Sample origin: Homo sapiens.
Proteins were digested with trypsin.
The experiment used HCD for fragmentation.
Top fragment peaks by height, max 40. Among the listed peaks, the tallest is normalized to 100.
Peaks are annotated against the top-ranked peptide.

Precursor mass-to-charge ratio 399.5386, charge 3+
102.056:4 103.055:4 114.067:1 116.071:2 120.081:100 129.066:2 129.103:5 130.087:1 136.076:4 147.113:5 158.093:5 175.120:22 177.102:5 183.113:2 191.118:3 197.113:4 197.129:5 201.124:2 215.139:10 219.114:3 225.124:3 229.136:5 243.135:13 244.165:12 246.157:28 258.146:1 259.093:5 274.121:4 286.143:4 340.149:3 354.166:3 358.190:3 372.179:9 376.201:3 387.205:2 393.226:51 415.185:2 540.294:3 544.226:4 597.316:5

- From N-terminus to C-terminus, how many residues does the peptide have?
  The peptide has 10 residues.

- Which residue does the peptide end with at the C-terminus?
  Arginine (R).

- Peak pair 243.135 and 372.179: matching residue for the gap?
  The gap amounts to 129.044; the matching residue is glutamate (E) at residue mass 129.043.

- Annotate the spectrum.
  m/z 102.056: Imm-E
m/z 120.081: Imm-F
m/z 158.093: y1-NH3
m/z 175.120: y1
m/z 191.118: FA-CO internal
m/z 215.139: a2
m/z 219.114: FA internal
m/z 225.124: b2-H2O
m/z 243.135: b2
m/z 246.157: y2
m/z 259.093: EE internal
m/z 286.143: IDG internal
m/z 354.166: b3-H2O
m/z 372.179: b3
m/z 376.201: y3-NH3
m/z 393.226: y3
m/z 415.185: EIDG internal
m/z 540.294: y4
m/z 597.316: y5

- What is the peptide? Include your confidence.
  LEEIDGFFAR
Est. probability: 0.99
Could also be: none